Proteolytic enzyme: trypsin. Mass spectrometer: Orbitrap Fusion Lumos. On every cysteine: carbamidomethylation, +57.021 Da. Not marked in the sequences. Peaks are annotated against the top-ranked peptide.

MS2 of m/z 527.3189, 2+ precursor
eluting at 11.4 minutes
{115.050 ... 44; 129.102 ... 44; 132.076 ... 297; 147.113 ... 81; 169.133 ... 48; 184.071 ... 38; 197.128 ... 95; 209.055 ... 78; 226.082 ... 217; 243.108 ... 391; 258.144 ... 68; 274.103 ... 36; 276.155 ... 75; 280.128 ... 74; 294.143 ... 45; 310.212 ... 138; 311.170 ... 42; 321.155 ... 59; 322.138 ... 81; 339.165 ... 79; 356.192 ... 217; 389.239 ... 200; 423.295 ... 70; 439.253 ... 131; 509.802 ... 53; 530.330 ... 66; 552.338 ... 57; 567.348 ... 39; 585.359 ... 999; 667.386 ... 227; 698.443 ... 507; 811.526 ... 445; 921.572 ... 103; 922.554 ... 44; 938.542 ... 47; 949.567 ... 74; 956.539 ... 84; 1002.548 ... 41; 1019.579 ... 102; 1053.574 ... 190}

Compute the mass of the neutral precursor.
With 1.00728 as the proton mass, (m/z − 1.00728) × 2 = 1052.623 Da.

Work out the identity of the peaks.
147.113 [y1+ +K] | 276.155 [y2+ +E] | 389.239 [y3+ +L] | 585.359 [y5+ +PV] | 698.443 [y6+ +L] | 811.526 [y7+ +L] | 243.108 [b2+ +NQ] | 356.192 [b3+ +L] | 129.102 [y1-H2O+] | 258.144 [y2-H2O+] | 567.348 [y5-H2O+] | 921.572 [y8-H2O+] | 922.554 [y8-NH3+] | 226.082 [b2-NH3+] | 339.165 [b3-NH3+] | 169.133 [int. PV-CO] | 197.128 [int. PV] | 310.212 [int. LPV] | 423.295 [int. LLPV] | 439.253 [int. PVLE]

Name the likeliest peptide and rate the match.
NQLLPVLEK (99%)

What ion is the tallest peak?
The ion at m/z 585.359 is y5+, corresponding to the last 5 residues (PVLEK), charge 1+.

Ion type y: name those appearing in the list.
y1, y2, y3, y5, y6 and y7.

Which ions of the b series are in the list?
b2 and b3.

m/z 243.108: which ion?
The peak at m/z 243.108 comes from b2+, that is, the first 2 residues (NQ), charge 1+.